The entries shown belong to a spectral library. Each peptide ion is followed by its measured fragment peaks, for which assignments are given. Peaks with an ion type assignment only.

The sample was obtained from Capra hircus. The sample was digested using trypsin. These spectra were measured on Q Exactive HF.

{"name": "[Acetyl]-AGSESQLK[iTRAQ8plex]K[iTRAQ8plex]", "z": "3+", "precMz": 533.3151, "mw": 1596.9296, "MZ": [101.071, 102.055, 171.077, 230.113, 240.098, 256.092, 258.108, 274.104, 305.210, 369.142, 387.151, 442.309, 451.314, 456.172, 498.852, 554.369, 606.398], "int": [14.5, 29.6, 50.7, 20.8, 73.4, 25.1, 29.4, 6.6, 32.2, 24.5, 7.8, 66.4, 100.0, 6.9, 40.9, 13.7, 16.5], "ion": ["Q immonium", "E immonium", "b2", "a3", "b3-H2O", "internal GSE-H2O", "b3", "internal GSE", "whole tag", "b4-H2O", "b4", "y2²⁺", "y1", "b5-H2O", "y3²⁺", "y4-NH3²⁺", "y5²⁺"]}
Est. probability: 99%